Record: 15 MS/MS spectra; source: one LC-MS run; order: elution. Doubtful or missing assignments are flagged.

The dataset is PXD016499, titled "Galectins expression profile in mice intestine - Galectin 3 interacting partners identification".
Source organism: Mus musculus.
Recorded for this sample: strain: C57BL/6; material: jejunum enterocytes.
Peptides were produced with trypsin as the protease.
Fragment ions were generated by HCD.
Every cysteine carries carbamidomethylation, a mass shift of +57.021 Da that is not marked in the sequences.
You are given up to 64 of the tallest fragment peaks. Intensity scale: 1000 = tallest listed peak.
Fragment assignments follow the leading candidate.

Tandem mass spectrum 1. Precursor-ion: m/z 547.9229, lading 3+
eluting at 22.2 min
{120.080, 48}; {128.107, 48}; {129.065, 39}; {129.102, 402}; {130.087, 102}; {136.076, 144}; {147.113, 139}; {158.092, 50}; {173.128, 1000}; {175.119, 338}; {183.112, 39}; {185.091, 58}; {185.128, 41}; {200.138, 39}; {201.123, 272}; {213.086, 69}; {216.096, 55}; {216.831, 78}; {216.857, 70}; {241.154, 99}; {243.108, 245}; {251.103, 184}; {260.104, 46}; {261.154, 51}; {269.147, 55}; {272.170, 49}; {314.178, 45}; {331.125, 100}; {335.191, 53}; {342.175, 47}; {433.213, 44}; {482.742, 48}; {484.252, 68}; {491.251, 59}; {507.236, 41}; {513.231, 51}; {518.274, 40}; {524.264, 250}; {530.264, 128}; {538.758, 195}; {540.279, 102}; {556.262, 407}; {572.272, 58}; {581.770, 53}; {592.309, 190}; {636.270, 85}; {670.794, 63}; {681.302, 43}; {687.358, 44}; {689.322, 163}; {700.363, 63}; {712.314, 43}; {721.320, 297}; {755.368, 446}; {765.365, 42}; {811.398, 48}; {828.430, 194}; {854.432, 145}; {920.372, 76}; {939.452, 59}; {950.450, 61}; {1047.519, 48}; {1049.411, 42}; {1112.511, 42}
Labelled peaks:
Imm-Y 136.08
y1-NH3 158.09
a2 173.13
y1 175.12
b2-H2O 183.11
b2 201.12
int(TND) 331.13
y4 507.24
b5-H2O 513.23
y9-CH4SO 2+ 524.26
y9 2+ 556.26
y5 636.27
y11 2+ 670.79
y12-CH4SO 2+ 689.32
y12-H2O 2+ 712.31
y12 2+ 721.32
y9-CH4SO 1047.52
Candidate: TVTNDPSYKENAM(ox)R
Match confidence: 0.90
Likely co-fragmented peptide: GGQVYTTNTR/2 at m/z 548.77, with b3 243.11, b4 342.18, y6 755.37, y7 854.43

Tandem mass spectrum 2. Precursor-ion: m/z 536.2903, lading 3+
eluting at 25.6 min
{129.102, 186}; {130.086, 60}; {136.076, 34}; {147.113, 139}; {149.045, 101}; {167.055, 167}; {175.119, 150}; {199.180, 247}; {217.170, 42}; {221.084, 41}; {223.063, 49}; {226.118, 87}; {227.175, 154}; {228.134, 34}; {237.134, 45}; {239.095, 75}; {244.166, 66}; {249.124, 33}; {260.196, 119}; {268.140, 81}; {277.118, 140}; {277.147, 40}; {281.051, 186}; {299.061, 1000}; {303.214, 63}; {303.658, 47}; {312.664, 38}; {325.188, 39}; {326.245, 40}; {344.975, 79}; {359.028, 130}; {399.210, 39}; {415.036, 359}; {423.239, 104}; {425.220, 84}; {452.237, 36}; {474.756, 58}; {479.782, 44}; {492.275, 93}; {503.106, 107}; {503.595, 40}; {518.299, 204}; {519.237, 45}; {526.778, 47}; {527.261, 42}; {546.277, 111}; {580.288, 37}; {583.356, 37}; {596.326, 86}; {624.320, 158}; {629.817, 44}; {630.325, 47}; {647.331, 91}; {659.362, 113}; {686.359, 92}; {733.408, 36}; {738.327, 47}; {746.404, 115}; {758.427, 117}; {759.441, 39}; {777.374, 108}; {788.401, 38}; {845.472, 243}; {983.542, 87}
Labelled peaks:
y1 175.12
b5-H2O 2+ 268.14
b5 2+ 277.15
b6-H2O 2+ 303.66
b6 2+ 312.66
int(PQV) 325.19
y3 399.21
b8 2+ 425.22
b4 452.24
b9 2+ 474.76
y8 2+ 492.28
y4 546.28
a6 596.33
b6 624.32
y5 659.36
y6 758.43
y8 983.54
Candidate: RASHTAPQVLFSHR
Match confidence: 0.99
Likely co-fragmented peptide: LIVVKQEDK/2 at m/z 536.32, with y1 147.11, b2 227.18, b3 326.25, y5 647.33, y6 746.40, y7 845.47

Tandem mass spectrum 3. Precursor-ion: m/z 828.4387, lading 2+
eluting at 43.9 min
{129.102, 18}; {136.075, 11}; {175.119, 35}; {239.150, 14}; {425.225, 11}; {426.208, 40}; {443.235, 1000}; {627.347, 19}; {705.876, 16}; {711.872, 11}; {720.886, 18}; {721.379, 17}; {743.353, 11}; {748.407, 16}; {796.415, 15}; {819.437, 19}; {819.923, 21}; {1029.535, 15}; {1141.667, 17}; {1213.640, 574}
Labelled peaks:
y1 175.12
b2-NH3 239.15
y4-H2O 425.23
y4-NH3 426.21
y4 443.24
b5 627.35
prec-H2O 2+ 819.44
prec-NH3 2+ 819.92
y10 1029.54
b11 1213.64
Candidate: VRELESTIAVDPGNR
Match confidence: 0.60

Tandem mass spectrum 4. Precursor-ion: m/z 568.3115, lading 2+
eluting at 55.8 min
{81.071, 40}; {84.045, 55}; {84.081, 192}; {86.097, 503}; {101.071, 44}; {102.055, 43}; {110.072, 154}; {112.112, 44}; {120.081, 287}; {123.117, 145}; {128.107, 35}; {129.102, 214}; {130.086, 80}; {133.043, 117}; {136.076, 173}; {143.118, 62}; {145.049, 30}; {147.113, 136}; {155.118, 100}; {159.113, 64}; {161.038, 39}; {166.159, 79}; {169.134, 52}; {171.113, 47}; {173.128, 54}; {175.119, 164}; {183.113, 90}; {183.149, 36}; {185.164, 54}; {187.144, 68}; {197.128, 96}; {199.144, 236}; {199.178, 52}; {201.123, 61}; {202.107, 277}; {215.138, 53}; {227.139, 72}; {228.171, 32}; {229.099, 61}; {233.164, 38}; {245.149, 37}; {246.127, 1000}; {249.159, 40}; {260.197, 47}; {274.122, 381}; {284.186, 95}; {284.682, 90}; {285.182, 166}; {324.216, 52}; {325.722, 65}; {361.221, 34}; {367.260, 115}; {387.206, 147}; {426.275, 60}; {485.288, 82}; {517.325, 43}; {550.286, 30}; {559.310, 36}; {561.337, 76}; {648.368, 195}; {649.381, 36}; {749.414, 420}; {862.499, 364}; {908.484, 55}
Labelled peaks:
Imm-L/I 86.10
a1 133.04
int(SL-CO) 173.13
y1 175.12
int(SL-H2O) 183.11
int(LT-CO) 187.14
int(LT-H2O) 197.13
int(SL) 201.12
int(LT) 215.14
a2 246.13
b2 274.12
y3 361.22
b3 387.21
prec-H2O 2+ 559.31
y5 561.34
y6 648.37
y7 749.41
y8 862.50
Candidate: CLLTSSLSVR
Match confidence: 0.99

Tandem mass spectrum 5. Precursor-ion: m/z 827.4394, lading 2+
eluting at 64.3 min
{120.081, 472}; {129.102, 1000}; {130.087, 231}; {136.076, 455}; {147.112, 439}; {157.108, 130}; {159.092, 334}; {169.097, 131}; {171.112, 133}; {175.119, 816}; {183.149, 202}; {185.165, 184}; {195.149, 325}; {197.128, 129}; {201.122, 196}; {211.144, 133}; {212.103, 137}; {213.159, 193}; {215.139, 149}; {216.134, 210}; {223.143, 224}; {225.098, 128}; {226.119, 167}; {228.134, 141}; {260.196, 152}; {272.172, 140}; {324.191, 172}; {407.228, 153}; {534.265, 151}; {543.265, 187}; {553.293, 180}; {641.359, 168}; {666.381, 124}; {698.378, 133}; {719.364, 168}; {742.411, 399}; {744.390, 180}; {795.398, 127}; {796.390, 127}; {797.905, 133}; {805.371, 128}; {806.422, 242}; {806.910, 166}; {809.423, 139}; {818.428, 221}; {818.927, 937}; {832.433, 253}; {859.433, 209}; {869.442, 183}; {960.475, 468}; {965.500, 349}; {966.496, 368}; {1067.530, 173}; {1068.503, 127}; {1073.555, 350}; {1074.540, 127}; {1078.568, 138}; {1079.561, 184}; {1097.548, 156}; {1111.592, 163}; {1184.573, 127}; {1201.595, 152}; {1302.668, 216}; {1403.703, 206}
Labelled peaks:
y1-H2O 157.11
Imm-W 159.09
y1 175.12
int(AGP) 226.12
b10 2+ 534.27
b4 543.27
y6-H2O 698.38
prec-H2O 2+ 818.43
prec-NH3 2+ 818.93
b10 1067.53
y11 1111.59
Candidate: RWAEGAGPLEVLAER
Match confidence: 0.60

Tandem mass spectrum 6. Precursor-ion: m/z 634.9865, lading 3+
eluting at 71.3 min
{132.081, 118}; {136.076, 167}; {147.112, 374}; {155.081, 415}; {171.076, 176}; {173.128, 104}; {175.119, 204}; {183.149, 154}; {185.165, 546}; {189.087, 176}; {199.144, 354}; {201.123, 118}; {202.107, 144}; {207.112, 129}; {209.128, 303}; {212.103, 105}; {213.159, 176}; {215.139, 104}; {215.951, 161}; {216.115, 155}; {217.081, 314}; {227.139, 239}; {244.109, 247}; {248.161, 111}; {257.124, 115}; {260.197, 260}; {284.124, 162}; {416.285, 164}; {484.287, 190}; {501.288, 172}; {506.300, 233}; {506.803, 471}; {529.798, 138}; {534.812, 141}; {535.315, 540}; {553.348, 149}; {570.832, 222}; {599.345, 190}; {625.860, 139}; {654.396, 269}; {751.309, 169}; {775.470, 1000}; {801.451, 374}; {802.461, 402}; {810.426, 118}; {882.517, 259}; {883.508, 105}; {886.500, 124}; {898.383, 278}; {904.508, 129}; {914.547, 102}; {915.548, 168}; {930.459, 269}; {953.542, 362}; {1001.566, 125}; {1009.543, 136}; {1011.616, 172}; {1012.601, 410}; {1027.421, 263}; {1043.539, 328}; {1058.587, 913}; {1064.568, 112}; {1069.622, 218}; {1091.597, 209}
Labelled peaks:
y1 147.11
a2 189.09
b2 217.08
y2 248.16
y4 484.29
y9 953.54
y10-NH3 1064.57
Candidate: TDEELSFQAGDLLHVTK
Match confidence: 0.90
Likely co-fragmented peptide: VIGPEPTGFLLK/2 at m/z 635.87, with b2 213.16, y2 260.20, y7 775.47, y8 904.51, y9 1001.57, y10 1058.59

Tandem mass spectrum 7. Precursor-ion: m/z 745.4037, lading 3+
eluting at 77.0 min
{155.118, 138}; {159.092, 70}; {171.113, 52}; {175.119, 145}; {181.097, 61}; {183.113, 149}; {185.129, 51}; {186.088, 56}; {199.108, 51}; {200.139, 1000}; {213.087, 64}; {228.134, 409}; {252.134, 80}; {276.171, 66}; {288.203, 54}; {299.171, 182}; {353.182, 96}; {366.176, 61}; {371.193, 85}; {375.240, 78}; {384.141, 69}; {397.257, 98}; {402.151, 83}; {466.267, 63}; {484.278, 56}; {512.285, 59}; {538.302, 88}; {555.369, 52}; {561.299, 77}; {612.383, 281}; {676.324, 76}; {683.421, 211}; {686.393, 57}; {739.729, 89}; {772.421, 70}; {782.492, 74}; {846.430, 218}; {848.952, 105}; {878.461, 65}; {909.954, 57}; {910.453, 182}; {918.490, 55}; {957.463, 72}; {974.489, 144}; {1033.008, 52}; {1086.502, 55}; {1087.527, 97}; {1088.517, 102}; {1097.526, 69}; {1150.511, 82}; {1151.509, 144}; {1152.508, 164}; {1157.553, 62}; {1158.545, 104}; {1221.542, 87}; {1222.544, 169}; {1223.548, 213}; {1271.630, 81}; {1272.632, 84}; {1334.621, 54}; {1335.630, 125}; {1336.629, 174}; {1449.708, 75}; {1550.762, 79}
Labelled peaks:
y1 175.12
y3 375.24
y4 538.30
prec-NH3 3+ 739.73
b14 2+ 848.95
y15 2+ 918.49
y16-NH3 2+ 974.49
Candidate: RLEPSERPLQIVYDYLSR
Match confidence: 0.60
Likely co-fragmented peptide: FKVPDVPQGTETPHTWGWEVAGGPILR/4 at m/z 744.39, with b2 276.17, y2 288.20, y6 612.38, y7 683.42, b6 686.39, y8 782.49

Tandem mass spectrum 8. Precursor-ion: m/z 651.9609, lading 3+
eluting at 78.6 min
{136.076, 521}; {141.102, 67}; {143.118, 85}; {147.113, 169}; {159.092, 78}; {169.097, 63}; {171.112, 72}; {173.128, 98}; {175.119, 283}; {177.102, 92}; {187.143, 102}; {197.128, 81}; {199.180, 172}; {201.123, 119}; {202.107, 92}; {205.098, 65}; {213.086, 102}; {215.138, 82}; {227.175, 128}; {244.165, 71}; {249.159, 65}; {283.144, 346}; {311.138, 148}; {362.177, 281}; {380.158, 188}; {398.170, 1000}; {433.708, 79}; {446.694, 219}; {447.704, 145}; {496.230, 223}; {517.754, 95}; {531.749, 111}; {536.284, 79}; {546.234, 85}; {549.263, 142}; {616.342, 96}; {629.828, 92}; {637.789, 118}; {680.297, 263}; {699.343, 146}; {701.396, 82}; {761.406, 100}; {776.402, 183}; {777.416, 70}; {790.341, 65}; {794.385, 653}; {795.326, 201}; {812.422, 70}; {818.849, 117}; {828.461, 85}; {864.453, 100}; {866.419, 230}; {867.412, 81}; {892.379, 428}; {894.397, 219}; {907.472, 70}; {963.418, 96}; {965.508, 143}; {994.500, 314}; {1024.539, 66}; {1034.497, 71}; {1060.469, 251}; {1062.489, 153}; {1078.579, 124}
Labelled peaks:
Imm-Y 136.08
y1 175.12
y4 536.28
y5 699.34
y6 812.42
Candidate: SPEDTAAYFCIYTYPR
Match confidence: 0.90
Likely co-fragmented peptide: YFSLPFCVGSK/2 at m/z 652.82, with y1 147.11, b2 311.14, b3 398.17, y7 794.39, y8 907.47, y9 994.50

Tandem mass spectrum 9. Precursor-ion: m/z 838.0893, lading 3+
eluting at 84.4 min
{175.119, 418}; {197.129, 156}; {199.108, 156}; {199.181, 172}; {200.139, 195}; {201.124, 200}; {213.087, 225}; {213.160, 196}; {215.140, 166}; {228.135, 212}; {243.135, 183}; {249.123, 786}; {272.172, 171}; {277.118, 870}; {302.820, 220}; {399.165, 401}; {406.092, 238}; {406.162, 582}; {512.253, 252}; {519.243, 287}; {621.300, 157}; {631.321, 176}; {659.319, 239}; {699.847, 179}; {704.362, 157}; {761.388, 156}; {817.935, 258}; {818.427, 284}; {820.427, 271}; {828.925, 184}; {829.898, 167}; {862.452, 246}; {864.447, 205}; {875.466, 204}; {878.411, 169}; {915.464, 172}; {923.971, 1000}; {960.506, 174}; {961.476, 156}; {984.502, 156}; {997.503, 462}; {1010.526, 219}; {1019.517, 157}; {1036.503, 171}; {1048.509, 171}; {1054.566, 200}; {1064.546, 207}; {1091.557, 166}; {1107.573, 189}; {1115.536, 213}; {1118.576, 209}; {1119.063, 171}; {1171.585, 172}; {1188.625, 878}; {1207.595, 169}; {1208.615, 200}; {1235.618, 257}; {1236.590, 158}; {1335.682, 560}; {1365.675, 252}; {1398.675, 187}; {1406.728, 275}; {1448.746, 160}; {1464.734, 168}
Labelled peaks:
a2 249.12
b2 277.12
int(PDW) 399.17
b3 406.16
int(PDWI) 512.25
b4 519.24
int(PDWIF) 659.32
y13 2+ 817.94
y15-NH3 2+ 915.46
y15 2+ 923.97
y16 2+ 997.50
y9 1091.56
y18 2+ 1118.58
y10-NH3 1171.59
y10 1188.63
y11 1335.68
y12 1448.75
Candidate: FEELFPDWIFPSESERDKIK
Match confidence: 0.90

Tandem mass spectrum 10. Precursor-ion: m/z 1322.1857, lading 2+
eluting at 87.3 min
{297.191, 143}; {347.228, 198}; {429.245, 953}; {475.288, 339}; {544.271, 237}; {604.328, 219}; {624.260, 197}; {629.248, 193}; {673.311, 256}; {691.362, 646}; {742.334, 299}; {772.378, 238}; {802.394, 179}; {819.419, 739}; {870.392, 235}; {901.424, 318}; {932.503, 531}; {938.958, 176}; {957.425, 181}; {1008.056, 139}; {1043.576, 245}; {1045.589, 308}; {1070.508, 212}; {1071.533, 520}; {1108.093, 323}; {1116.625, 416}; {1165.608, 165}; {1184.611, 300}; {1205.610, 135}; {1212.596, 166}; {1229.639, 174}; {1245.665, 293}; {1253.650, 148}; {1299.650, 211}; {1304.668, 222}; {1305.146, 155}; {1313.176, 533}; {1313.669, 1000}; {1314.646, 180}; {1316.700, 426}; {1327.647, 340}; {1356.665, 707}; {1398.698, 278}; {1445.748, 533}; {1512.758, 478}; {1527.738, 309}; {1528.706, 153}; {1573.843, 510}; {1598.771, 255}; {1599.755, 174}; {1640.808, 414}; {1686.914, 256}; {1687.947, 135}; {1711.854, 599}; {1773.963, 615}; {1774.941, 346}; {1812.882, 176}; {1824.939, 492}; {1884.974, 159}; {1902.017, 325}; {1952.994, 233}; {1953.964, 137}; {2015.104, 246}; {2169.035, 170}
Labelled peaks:
y3 347.23
y4 475.29
y5 604.33
b6 629.25
y6 691.36
b7 742.33
y7-NH3 802.39
y7 819.42
b8 870.39
y8 932.50
b9 957.43
y18 2+ 1008.06
y19 2+ 1043.58
y9 1045.59
b10 1070.51
y20 2+ 1108.09
y10 1116.63
y21 2+ 1165.61
b22 2+ 1205.61
y22 2+ 1229.64
y11 1245.67
a12 1299.65
prec-H2O 2+ 1313.18
prec-NH3 2+ 1313.67
y12 1316.70
b12 1327.65
b13 1398.70
y13 1445.75
b14 1527.74
y14 1573.84
b15 1598.77
y15 1686.91
b16 1711.85
y16 1773.96
b17 1824.94
y17-NH3 1884.97
y17 1902.02
b18 1952.99
y18 2015.10
Candidate: GQQDEALQSLKEAEALIQSEQLSK
Match confidence: 0.90

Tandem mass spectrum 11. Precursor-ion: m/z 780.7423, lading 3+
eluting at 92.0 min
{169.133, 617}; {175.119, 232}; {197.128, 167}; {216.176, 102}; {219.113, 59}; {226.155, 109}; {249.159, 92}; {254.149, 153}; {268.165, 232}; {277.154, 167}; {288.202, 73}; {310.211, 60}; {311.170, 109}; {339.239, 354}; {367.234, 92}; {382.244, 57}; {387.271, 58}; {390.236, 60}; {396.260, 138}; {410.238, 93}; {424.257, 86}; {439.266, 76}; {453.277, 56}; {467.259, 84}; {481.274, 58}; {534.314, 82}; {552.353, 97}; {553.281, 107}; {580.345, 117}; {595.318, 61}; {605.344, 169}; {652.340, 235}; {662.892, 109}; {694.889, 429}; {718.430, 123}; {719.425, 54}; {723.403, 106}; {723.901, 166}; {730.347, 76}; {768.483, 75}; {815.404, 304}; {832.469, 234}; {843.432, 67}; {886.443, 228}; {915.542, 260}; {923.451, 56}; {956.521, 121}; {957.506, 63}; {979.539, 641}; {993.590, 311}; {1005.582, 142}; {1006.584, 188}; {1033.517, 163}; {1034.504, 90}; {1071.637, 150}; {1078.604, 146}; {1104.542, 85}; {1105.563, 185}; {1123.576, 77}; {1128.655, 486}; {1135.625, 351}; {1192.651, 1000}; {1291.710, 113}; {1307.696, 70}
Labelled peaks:
y1 175.12
b10-H2O 2+ 553.28
y5 595.32
y6 652.34
y7 815.40
y8 886.44
b8 923.45
y9 1033.52
y10 1104.54
b10-H2O 1105.56
b10 1123.58
b12 1307.70
Candidate: ILAHFPEDLSLAFAYGSAVYR
Match confidence: 0.90
Likely co-fragmented peptide: LGPVGGVFNLAM(ox)VLR/2 at m/z 779.94, with b3 268.17, y2 288.20, b4 367.23, y3 387.27, b5 424.26, b6 481.27, b7 580.35, y5 605.34, y6 718.43, y7 832.47, y8 979.54, y9 1078.60, y10 1135.63, y11 1192.65, y12 1291.71

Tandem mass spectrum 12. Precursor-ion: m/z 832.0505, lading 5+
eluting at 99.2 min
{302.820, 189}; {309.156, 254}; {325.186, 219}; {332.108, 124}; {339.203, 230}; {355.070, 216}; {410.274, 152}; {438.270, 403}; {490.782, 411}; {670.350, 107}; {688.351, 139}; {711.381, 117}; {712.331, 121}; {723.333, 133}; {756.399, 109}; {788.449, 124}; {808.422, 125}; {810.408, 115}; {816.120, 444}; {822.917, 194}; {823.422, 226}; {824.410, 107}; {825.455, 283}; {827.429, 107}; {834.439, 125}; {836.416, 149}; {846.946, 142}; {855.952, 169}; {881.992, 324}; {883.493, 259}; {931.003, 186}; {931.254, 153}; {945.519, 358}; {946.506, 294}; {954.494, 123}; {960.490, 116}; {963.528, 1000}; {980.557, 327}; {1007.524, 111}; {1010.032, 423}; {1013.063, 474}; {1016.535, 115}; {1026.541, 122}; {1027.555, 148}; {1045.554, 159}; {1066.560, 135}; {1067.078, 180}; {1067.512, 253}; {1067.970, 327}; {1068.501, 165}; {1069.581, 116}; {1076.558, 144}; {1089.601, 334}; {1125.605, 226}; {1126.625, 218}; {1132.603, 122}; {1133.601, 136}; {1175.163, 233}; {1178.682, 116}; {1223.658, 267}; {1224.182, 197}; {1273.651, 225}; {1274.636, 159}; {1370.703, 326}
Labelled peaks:
int(PPN) 309.16
b3 325.19
int(PQL) 339.20
a4 410.27
b4 438.27
y8 2+ 490.78
b8-H2O 808.42
y21 3+ 816.12
y14 2+ 825.46
b15-H2O 2+ 846.95
b15 2+ 855.95
y15 2+ 881.99
y7 883.49
y16 2+ 963.53
y8 980.56
b18 2+ 1010.03
y17 2+ 1013.06
b19 2+ 1066.56
b10 1125.61
y19 2+ 1126.63
y20 2+ 1175.16
y21 2+ 1223.66
Candidate: VPQLPGFSWIKPCLSPPNIVYIGLRDVEPPEHFILK
Match confidence: 0.90

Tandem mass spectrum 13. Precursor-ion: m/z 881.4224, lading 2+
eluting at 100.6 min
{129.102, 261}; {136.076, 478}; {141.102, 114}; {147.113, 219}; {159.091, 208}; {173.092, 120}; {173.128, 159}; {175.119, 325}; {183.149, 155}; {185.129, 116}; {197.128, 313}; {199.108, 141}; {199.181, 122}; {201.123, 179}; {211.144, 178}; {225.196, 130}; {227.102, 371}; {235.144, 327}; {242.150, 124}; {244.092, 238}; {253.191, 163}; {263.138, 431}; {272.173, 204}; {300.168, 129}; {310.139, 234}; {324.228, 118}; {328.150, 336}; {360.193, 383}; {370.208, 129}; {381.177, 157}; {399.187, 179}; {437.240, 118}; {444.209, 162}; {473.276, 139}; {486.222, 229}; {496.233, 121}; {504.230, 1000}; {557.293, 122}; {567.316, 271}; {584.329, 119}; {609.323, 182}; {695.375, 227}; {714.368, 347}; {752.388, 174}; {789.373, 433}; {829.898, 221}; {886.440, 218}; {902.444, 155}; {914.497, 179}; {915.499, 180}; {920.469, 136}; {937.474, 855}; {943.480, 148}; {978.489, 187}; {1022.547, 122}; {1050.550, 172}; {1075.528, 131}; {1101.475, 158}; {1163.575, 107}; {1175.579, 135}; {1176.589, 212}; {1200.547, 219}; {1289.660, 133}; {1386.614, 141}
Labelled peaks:
y1-H2O 129.10
Imm-Y 136.08
y1 147.11
Imm-W 159.09
a2 235.14
b2 263.14
y4 496.23
y5 609.32
y9 1101.48
y10 1200.55
y11 1386.61
Candidate: YVLWVDDDFLFSDK
Match confidence: 0.99

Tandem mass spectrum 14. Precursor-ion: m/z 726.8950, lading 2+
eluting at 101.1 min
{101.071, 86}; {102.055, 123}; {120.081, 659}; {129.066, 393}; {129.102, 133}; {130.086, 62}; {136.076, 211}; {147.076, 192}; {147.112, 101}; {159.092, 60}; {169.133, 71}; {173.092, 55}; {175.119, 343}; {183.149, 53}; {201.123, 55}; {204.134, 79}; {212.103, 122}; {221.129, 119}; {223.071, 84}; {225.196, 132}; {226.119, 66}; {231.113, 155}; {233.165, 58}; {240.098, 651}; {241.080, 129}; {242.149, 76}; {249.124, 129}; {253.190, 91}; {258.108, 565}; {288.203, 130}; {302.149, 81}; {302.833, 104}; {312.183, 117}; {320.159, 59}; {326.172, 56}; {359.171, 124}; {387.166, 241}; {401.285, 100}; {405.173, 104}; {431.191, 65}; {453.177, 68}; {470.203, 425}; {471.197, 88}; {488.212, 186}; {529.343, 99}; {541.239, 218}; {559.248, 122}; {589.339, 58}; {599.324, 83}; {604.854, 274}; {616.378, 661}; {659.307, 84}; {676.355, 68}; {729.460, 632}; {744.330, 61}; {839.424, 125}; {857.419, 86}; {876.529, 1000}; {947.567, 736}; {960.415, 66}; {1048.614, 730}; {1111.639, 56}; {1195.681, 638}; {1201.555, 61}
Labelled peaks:
Imm-Q 101.07
a1 102.06
Imm-F 120.08
int(TA) 173.09
y1 175.12
int(LS) 201.12
int(FT-CO) 221.13
int(FT-H2O) 231.11
b2-H2O 240.10
b2-NH3 241.08
int(QL) 242.15
int(FT) 249.12
b2 258.11
y2 288.20
int(FTA-H2O) 302.15
int(FTA) 320.16
b3-H2O 387.17
y3 401.29
b3 405.17
b4-H2O 488.21
y4 529.34
b5-H2O 559.25
y10-H2O 2+ 589.34
y5 616.38
y6 729.46
y7 876.53
y8 947.57
y9 1048.61
y10 1195.68
Candidate: EQFTAFLSQLLR
Match confidence: 0.99

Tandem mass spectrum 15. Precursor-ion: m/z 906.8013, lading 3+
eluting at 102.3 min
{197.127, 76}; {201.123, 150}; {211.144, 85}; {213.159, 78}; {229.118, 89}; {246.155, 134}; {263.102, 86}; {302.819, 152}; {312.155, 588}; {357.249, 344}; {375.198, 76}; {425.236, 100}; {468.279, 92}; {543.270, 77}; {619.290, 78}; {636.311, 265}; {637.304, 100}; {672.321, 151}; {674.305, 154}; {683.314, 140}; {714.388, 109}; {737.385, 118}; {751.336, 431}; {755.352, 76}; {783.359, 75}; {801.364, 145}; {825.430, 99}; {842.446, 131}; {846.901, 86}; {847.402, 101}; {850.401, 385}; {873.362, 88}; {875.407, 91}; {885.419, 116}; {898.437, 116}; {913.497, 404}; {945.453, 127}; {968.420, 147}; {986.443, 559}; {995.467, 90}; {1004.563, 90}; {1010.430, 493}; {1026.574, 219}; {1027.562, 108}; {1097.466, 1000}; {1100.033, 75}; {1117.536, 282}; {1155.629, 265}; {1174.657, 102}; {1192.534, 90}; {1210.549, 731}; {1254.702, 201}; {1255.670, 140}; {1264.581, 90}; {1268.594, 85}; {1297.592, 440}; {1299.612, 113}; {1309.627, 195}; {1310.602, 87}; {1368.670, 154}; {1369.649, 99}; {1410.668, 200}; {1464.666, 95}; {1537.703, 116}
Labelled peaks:
b2 211.14
y3 357.25
y4-H2O 468.28
b12-H2O 2+ 674.31
b12 2+ 683.31
b6 737.39
y7-NH3 825.43
y7 842.45
b15 2+ 846.90
b15 2+ isotope 847.40
y8 913.50
y9 1026.57
b10-H2O 1117.54
y10 1155.63
y11 1254.70
b11 1264.58
Candidate: LPKPWDPDDAETVVELAQDLEPLK
Match confidence: 0.90